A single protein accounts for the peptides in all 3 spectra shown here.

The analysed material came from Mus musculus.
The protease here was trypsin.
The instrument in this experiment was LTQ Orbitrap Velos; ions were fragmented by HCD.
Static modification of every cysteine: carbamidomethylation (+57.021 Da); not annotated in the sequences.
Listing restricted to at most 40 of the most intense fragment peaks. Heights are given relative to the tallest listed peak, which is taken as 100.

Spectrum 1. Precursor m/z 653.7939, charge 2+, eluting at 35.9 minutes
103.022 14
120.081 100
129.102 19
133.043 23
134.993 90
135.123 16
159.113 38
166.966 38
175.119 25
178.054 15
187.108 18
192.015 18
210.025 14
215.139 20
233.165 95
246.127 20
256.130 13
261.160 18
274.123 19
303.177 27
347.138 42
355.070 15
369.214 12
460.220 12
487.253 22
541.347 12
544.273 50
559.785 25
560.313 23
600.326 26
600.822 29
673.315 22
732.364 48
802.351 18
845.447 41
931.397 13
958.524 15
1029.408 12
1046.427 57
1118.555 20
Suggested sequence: LFDEEEGPNEK
Reliability: secure
Peak labels:
103.022 14 n/a
120.081 100 immonium F
129.102 19 y1-H2O
133.043 23 n/a
134.993 90 n/a
135.123 16 n/a
159.113 38 n/a
166.966 38 n/a
175.119 25 n/a
178.054 15 n/a
187.108 18 n/a
192.015 18 n/a
210.025 14 n/a
215.139 20 n/a
233.165 95 a2
246.127 20 n/a
256.130 13 n/a
261.160 18 b2
274.123 19 n/a
303.177 27 n/a
347.138 42 n/a
355.070 15 n/a
369.214 12 n/a
460.220 12 n/a
487.253 22 y4
541.347 12 n/a
544.273 50 y5
559.785 25 n/a
560.313 23 n/a
600.326 26 n/a
600.822 29 n/a
673.315 22 y6
732.364 48 n/a
802.351 18 y7
845.447 41 n/a
931.397 13 y8
958.524 15 n/a
1029.408 12 y9-NH3
1046.427 57 y9
1118.555 20 n/a

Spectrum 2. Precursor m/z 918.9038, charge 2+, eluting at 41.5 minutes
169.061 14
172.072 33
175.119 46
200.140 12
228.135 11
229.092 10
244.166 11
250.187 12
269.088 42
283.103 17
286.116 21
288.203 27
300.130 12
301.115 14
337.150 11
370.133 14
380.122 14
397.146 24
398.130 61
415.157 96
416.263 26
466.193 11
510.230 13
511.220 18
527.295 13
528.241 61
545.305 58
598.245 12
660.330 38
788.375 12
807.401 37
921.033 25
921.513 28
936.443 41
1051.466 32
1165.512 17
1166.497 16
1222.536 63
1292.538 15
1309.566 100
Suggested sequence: [Acetyl]-SGNNLSGNDEFDEQLR
Reliability: secure
Peak labels:
169.061 14 b2-H2O
172.072 33 internal GN
175.119 46 y1
200.140 12 internal NL-CO
228.135 11 internal NL
229.092 10 internal NN
244.166 11 n/a
250.187 12 n/a
269.088 42 n/a
283.103 17 b3-H2O
286.116 21 internal GNN
288.203 27 y2
300.130 12 n/a
301.115 14 b3
337.150 11 n/a
370.133 14 n/a
380.122 14 n/a
397.146 24 b4-H2O
398.130 61 b4-NH3
415.157 96 b4
416.263 26 y3
466.193 11 n/a
510.230 13 b5-H2O
511.220 18 b5-NH3
527.295 13 y4-H2O
528.241 61 b5
545.305 58 y4
598.245 12 b6-NH3
660.330 38 y5
788.375 12 n/a
807.401 37 y6
921.033 25 n/a
921.513 28 n/a
936.443 41 y7
1051.466 32 y8
1165.512 17 y9
1166.497 16 n/a
1222.536 63 y10
1292.538 15 y11-NH3
1309.566 100 y11

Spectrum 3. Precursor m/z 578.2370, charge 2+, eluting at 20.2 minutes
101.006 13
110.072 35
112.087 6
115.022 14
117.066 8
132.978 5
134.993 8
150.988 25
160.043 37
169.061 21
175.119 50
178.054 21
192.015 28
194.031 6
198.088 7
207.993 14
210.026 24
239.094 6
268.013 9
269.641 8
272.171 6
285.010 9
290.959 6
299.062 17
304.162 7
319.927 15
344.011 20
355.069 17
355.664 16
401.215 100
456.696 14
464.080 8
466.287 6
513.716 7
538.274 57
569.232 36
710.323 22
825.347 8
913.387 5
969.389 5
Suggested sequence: EGGSDGDHPER
Reliability: secure
Peak labels:
101.006 13 n/a
110.072 35 immonium H
112.087 6 immonium R-NH3
115.022 14 n/a
117.066 8 n/a
132.978 5 n/a
134.993 8 n/a
150.988 25 n/a
160.043 37 n/a
169.061 21 b2-H2O
175.119 50 y1
178.054 21 n/a
192.015 28 n/a
194.031 6 n/a
198.088 7 n/a
207.993 14 n/a
210.026 24 n/a
239.094 6 n/a
268.013 9 n/a
269.641 8 n/a
272.171 6 n/a
285.010 9 n/a
290.959 6 n/a
299.062 17 n/a
304.162 7 y2
319.927 15 n/a
344.011 20 n/a
355.069 17 n/a
355.664 16 y6^2
401.215 100 y3
456.696 14 y8^2
464.080 8 n/a
466.287 6 n/a
513.716 7 y10^2
538.274 57 y4
569.232 36 parent-H2O^2
710.323 22 y6
825.347 8 y7
913.387 5 n/a
969.389 5 n/a

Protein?
17S U2 SnRNP complex component HTATSF1 (Htatsf1, Q8BGC0).

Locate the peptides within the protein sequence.
SGNNLSGNDEFDEQLR (2-17), EGGSDGDHPER (452-462), LFDEEEGPNEK (709-719).

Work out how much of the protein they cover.
Coverage = 38/757 residues = 5%.